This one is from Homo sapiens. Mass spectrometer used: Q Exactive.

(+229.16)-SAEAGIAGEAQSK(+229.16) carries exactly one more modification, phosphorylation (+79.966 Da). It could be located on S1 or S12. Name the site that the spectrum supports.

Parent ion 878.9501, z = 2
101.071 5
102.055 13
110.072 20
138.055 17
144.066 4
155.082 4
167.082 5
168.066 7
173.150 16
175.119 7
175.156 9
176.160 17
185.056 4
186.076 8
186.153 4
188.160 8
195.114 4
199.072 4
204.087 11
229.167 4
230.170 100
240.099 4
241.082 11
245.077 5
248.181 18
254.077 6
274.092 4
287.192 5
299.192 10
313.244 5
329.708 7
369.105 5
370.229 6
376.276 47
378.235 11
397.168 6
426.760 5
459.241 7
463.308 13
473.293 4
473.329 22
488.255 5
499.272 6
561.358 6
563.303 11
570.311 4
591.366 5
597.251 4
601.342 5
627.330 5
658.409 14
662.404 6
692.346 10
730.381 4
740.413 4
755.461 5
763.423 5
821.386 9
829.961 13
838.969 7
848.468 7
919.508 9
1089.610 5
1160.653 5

The modification lies on S1, hence (+229.16)-S(+79.97)AEAGIAGEAQSK(+229.16). S1 accounts for y(2) at 463.308, y(6) at 848.468 and y(7) at 919.508, which S12 cannot do.

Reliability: very strong, 99%
Fragment assignments:
imm. Q	101.071
imm. E	102.055
whole tag	230.170
b(2)-H3PO4	370.229
y(1)	376.276
b(1)	397.168
y(2)	463.308
b(3)-H3PO4	499.272
b(4)-H3PO4	570.311
y(3)	591.366
b(3)	597.251
b(5)-H3PO4	627.330
y(4)	662.404
b(6)-H3PO4	740.413
precursor-H3PO4++	829.961
y(6)	848.468
y(7)	919.508
y(9)	1089.610
y(10)	1160.653